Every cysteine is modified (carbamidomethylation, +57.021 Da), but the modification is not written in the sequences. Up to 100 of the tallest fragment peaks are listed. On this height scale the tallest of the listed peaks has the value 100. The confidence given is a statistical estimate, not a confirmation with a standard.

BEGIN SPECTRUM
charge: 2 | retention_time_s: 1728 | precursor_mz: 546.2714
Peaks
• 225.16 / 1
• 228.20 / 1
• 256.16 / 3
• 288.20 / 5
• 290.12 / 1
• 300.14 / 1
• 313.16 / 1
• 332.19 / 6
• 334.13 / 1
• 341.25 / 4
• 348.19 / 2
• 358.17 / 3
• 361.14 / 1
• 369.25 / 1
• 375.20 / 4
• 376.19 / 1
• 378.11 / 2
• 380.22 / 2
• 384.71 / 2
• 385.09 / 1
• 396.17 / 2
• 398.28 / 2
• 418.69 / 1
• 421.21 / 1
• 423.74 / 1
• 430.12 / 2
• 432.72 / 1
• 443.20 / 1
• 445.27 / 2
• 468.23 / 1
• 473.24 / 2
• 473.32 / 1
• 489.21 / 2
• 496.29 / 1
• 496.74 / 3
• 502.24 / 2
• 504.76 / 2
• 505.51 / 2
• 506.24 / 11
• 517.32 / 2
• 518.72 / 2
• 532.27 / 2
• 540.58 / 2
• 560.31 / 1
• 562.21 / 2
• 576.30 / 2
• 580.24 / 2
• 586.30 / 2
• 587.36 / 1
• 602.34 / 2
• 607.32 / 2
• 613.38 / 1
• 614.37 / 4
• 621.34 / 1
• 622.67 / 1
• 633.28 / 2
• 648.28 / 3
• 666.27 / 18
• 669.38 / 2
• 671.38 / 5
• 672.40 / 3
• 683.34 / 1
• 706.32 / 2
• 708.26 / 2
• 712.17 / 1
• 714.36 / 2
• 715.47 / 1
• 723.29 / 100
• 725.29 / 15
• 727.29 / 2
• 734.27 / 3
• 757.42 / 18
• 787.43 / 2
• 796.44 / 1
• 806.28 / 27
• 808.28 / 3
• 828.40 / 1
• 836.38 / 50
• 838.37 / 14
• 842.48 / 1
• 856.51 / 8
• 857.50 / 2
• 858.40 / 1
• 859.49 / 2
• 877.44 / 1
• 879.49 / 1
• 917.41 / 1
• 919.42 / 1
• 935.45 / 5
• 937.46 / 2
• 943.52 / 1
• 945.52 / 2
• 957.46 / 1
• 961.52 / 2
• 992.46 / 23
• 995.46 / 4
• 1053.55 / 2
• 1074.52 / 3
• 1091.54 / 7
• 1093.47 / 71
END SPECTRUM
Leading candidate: VGVLGCMAER
Chance of being right: 99%
Formula: C44H78N14O14S2 | Calculated monoisotopic mass: 1090.5263 Da | Error: +1.7 ppm | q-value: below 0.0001 | Organism: Flavobacterium johnsoniae | Residues the ladder does not order: A8-E9
Ions assigned:
mz,ion
375.20,y3 +AER
506.24,y4 +M
666.27,y5 +C
723.29,y6 +G
836.38,y7 +L
418.69,y7 2+
935.45,y8 +V
468.23,y8 2+
992.46,y9 +G
496.74,y9 2+
256.16,b3 +VGV
369.25,b4 +L
586.30,b6 +GC
917.41,b9 +MAE
358.17,y3-NH3
489.21,y4-NH3

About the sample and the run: The origin of the sample is Flavobacterium johnsoniae. Peptides were produced with trypsin as the protease. Spectra were acquired on timsTOF Pro.